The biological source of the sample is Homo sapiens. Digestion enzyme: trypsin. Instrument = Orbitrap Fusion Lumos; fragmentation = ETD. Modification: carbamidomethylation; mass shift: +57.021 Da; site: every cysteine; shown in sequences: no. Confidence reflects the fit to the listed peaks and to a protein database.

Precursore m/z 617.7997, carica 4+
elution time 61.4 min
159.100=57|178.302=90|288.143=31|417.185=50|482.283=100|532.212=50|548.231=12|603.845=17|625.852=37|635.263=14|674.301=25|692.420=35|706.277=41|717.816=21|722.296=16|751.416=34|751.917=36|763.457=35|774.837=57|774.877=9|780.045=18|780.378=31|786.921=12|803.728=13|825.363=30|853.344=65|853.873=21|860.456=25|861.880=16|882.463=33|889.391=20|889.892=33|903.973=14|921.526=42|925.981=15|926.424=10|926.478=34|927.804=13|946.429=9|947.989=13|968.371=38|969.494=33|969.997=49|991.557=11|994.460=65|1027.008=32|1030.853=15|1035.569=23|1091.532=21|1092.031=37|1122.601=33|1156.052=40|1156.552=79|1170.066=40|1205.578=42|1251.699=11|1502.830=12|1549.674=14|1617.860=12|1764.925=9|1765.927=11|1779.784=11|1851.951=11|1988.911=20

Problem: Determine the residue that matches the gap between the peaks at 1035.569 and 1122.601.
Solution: The match is serine (S): gap 87.032, residue mass 87.032.

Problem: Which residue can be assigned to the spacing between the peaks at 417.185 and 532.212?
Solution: A gap of 115.027 fits aspartate (D), residue mass 115.027.

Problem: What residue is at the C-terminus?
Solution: R, arginine.

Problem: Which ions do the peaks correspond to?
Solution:
  159.10 z(1)
  288.14 z(2)
  417.19 z(3)
  482.28 c(4)
  532.21 z(4)
  548.23 y(4)
  625.85 c(12)++
  635.26 y(5)
  674.30 z(12)++
  692.42 c(6)
  706.28 z(6)
  717.82 z(13)++
  722.30 y(6)
  751.42 c(15)++
  751.92 c(15)++ isotope
  763.46 c(7)
  774.84 z(14)++
  780.05 z(22)+++
  780.38 z(22)+++ isotope
  825.36 z(15)++
  853.34 z(7)
  853.87 z(16)++
  882.46 c(17)++
  889.39 z(17)++
  889.89 z(17)++ isotope
  921.53 c(9)
  925.98 c(18)++
  968.37 z(8)
  969.49 c(19)++
  970.00 c(19)++ isotope
  994.46 z(19)++
  1027.01 c(20)++
  1035.57 c(10)
  1091.53 c(21)++
  1092.03 c(21)++ isotope
  1122.60 c(11)
  1156.05 c(22)++
  1156.55 c(22)++ isotope
  1549.67 z(14)+H
  1988.91 z(19)+H

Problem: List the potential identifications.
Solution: NRPPLPAGTNSKGPPDFSSDEER (confidence 0.99)

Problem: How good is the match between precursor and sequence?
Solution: m/z calculated: 617.8005. Resulting error: -1.2 ppm.

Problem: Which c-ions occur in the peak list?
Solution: c4, c6, c7, c9, c10, c11, c12, c15, c17, c18, c19, c20, c21 and c22.

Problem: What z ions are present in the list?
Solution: z1, z2, z3, z4, z6, z7, z8, z12, z13, z14, z15, z16, z17, z19 and z22.